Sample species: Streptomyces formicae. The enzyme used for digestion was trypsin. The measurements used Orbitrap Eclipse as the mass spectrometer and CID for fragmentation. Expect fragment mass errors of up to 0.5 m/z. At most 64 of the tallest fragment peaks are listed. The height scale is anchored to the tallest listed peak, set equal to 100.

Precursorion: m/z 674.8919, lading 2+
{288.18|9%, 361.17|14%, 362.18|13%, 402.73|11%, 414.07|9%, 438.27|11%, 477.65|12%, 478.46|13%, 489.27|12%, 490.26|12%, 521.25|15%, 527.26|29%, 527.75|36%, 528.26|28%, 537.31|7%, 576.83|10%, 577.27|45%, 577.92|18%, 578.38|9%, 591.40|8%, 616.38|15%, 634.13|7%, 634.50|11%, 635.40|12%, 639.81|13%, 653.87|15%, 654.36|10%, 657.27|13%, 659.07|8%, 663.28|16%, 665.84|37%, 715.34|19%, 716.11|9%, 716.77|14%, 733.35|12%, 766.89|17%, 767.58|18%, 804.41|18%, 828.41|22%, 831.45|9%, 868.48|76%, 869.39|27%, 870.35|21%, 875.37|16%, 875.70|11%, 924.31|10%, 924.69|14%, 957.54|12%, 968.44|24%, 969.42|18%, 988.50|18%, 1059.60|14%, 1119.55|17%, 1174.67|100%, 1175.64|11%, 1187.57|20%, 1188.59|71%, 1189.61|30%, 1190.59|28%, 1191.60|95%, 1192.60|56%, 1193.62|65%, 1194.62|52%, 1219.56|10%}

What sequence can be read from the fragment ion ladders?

For precursor m/z 674.8919 and charge 2+: neutral mass 1347.769 Da.

y series, read from the C-terminus, starting from water plus a proton (19.018):
y? 361.17: +342.15 = a gap that could be R + W
y? 828.41: +467.24 = a gap, not read here
y? 957.54: +129.13 = E
Intact peptide (MH+) less the final y ion: 391.24 = S with the terminal +304.21

The b series is read from the N-terminus and starts from a proton (1.007):
b2 521.25: +520.24 = a gap that could be D + T, or E + S, after taking off the terminal +304.21
b3 634.13: +112.88 = L/I
b4 733.35: +99.22 = V
b5 804.41: +71.06 = A
b6 875.37: +70.96 = A
b7 988.50: +113.13 = L/I
b8 1059.60: +71.10 = A
b9 1174.67: +115.07 = D
From the last b ion to the whole peptide (MH+, less water): 156.10 = R

So the match is (+304.21)-SELVAALADR, and its mass works out to 1347.768 Da. The steps do not tell L from I, so the letters chosen there are not shown by the ladders.

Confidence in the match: 0.99
Ions assigned: {"361.17": "y(3)", "521.25": "b(2)", "527.26": "y(5)-H2O", "616.38": "y(6) or b(3)-H2O", "634.13": "b(3)", "665.84": "parent-H2O(2+)", "715.34": "y(7) or b(4)-H2O", "733.35": "b(4)", "804.41": "b(5)", "828.41": "y(8)", "875.37": "b(6)", "957.54": "y(9)", "988.50": "b(7)", "1059.60": "b(8)", "1174.67": "b(9)", "1175.64": "b(9) 13C"}